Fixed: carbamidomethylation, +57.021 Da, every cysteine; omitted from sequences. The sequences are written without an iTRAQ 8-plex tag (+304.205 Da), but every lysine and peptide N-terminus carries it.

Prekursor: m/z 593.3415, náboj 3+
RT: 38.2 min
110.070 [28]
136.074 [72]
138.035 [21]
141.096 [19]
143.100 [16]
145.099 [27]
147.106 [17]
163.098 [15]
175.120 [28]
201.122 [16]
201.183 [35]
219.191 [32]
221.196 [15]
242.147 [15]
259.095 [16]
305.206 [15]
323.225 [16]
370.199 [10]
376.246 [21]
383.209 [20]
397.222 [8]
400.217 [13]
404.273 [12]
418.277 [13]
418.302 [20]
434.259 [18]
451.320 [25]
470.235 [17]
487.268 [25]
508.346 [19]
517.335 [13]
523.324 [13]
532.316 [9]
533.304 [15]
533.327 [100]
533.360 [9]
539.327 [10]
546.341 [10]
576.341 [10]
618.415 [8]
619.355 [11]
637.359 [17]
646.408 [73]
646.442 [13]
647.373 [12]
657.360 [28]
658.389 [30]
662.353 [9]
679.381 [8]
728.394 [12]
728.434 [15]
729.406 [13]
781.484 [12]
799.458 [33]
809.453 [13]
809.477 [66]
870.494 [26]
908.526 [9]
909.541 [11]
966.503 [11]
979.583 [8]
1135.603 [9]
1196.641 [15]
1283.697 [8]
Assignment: LDIYVAAAGISPQR (prob. 0.99)
PTMs: only the fixed ones
Monoisotopic mass: 1777.0041 Da
Precursor mass error: -0.8 ppm
Matched intensity: 45%
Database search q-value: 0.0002
Residues the ladder does not order: G9-I10, S11-Q13
Labelled peaks:
110.070 [28] <unknown>
136.074 [72] <imm Y>
138.035 [21] <unknown>
141.096 [19] <unknown>
143.100 [16] <unknown>
145.099 [27] <unknown>
147.106 [17] <unknown>
163.098 [15] <unknown>
175.120 [28] <y1>
201.122 [16] <unknown>
201.183 [35] <unknown>
219.191 [32] <unknown>
221.196 [15] <unknown>
242.147 [15] <unknown>
259.095 [16] <unknown>
305.206 [15] <unknown>
323.225 [16] <unknown>
370.199 [10] <unknown>
376.246 [21] <unknown>
383.209 [20] <y3-NH3>
397.222 [8] <unknown>
400.217 [13] <y8^2+>
404.273 [12] <unknown>
418.277 [13] <unknown>
418.302 [20] <b1>
434.259 [18] <unknown>
451.320 [25] <unknown>
470.235 [17] <y4-NH3>
487.268 [25] <y4>
508.346 [19] <unknown>
517.335 [13] <unknown>
523.324 [13] <unknown>
532.316 [9] <unknown>
533.304 [15] <unknown>
533.327 [100] <b2>
533.360 [9] <unknown>
539.327 [10] <unknown>
546.341 [10] <unknown>
576.341 [10] <unknown>
618.415 [8] <a3>
619.355 [11] <unknown>
637.359 [17] <unknown>
646.408 [73] <b3>
646.442 [13] <unknown>
647.373 [12] <unknown>
657.360 [28] <y6>
658.389 [30] <unknown>
662.353 [9] <unknown>
679.381 [8] <unknown>
728.394 [12] <y7>
728.434 [15] <unknown>
729.406 [13] <unknown>
781.484 [12] <a4>
799.458 [33] <y8>
809.453 [13] <unknown>
809.477 [66] <b4>
870.494 [26] <y9>
908.526 [9] <b5>
909.541 [11] <unknown>
966.503 [11] <unknown>
979.583 [8] <b6>
1135.603 [9] <unknown>
1196.641 [15] <unknown>
1283.697 [8] <unknown>

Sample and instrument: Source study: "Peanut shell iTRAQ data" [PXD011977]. Sample source (organism): Arachis hypogaea. Conditions of this sample: run type: fraction series; material: shell; extract: high-pH reversed-phase peptide fraction; itraq channels: mixed treatment conditions. Enzyme: trypsin. Acquired on TripleTOF 5600.